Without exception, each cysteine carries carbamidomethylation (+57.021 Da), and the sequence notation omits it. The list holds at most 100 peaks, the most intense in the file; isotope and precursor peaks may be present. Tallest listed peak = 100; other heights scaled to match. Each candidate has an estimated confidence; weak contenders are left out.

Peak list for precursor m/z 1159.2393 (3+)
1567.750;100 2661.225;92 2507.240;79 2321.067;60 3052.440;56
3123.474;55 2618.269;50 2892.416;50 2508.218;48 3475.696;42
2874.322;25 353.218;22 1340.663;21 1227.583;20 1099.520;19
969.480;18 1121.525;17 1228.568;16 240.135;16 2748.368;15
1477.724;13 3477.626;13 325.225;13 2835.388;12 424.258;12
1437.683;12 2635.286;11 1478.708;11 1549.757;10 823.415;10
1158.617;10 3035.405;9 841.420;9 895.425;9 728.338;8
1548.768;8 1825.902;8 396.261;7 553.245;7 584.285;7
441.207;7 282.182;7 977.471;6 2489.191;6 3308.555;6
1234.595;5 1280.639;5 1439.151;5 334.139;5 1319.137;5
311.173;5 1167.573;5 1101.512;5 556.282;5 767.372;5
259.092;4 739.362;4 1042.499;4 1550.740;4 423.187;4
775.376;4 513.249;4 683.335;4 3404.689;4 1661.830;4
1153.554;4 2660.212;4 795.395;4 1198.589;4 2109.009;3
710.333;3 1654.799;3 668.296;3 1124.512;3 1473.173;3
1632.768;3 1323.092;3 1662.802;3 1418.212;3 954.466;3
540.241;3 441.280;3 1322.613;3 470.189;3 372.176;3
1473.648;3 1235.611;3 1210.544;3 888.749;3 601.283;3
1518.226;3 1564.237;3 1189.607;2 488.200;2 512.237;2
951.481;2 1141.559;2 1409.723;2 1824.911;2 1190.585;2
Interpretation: APALACGSIQPSQQLEYLAHIQGFQVQYSDR (99%)
Error: -0.9 ppm; Share of listed intensity explained: 55%; Bond coverage: 23 of 30; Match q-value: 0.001; Protein: Double-stranded RNA-binding protein Staufen homolog 2 (stau2, Q7ZW47); Neutral mass: 3474.696 Da
Peak identities: y4 = 540.241 | y5 = 668.296 | y6 = 767.372 | y7 = 895.425 | y8 = 1042.499 | y9 = 1099.520 | y10 = 1227.583 | y11 = 1340.663 | y12 = 1477.724 | y12^2 = 739.362 | y13 = 1548.768 | y14 = 1661.830 | y15 = 1824.911 | y16^2 = 977.471 | y21 = 2507.240 | y22 = 2635.286 | y23 = 2748.368 | y24 = 2835.388 | y24^2 = 1418.212 | y25 = 2892.416 | y26 = 3052.440 | y27 = 3123.474 | y30 = 3404.689 | b3 = 240.135 | b4 = 353.218 | b5 = 424.258 | b6 = 584.285 | b8 = 728.338 | b9 = 841.420 | b10 = 969.480 | b12 = 1153.554 | y10-NH3 = 1210.544 | y21-H2O = 2489.191 | y22-NH3 = 2618.269 | y25-H2O^2 = 1437.683 | y26-NH3 = 3035.405 | y26-NH3^2 = 1518.226 | b8-H2O = 710.333 | b9-H2O = 823.415 | b10-H2O = 951.481 | a4 = 325.225 | a5 = 396.261 | precursor = 3475.696 | int PAL = 282.182 | int QPSQ = 441.207 | int PALAC = 513.249 | int PSQQLE = 683.335

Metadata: This one is from Danio rerio. Sample details: material: regenerating mandible tissue. Digested with trypsin. Measurements were performed with Q Exactive HF as the instrument. Fragment m/z values are singly charged equivalents where a charge could be assigned, and as recorded otherwise.